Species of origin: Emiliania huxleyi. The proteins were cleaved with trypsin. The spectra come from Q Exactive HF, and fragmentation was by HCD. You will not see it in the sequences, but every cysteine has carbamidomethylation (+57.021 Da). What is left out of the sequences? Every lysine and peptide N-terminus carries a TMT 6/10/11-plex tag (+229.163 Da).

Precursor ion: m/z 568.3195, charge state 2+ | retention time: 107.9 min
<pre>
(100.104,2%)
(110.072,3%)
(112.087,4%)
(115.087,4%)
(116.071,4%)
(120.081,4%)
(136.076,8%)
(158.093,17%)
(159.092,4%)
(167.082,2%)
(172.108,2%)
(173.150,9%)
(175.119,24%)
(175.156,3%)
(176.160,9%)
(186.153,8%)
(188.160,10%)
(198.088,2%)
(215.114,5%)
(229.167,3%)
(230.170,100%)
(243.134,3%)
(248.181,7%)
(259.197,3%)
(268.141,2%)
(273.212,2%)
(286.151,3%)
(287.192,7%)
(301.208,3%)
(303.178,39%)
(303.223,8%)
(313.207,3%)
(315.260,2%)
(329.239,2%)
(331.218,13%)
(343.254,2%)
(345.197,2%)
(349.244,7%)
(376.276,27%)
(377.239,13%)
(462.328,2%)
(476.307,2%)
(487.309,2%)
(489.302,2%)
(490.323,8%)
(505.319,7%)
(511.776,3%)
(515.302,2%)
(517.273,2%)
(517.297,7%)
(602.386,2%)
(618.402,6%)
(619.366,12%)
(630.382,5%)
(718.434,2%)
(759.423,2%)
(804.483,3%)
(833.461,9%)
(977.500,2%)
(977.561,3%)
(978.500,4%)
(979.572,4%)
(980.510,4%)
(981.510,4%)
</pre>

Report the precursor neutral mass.
Evaluating 2 × (m/z − 1.00728) gives 1134.624 Da.

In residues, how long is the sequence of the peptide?
Its length is 8 residues.

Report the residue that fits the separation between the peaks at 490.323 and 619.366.
Observed difference: 129.043. Matching residue: glutamate (E). Residue mass: 129.043.

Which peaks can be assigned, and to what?
immonium R-NH3 (112.087), immonium F (120.081), y1-NH3+ (158.093), y1+ (175.119), y2-NH3+ (215.114), tag ion (230.170), y3-NH3+ (286.151), y3+ (303.178), a1+ (349.244), b1+ (377.239), a2+ (462.328), b2+ (490.323), y5+ (517.273), b3+ (619.366), b4+ (718.434), b5+ (833.461)

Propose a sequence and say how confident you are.
FLEVDAGR (almost certain)

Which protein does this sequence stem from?
S1 motif domain-containing protein (EHUX00137_LOCUS17808, A0A7S3SD34), residues 198 to 205; it is shared, with other genes numbering 1.

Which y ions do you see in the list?
y1, y3 and y5.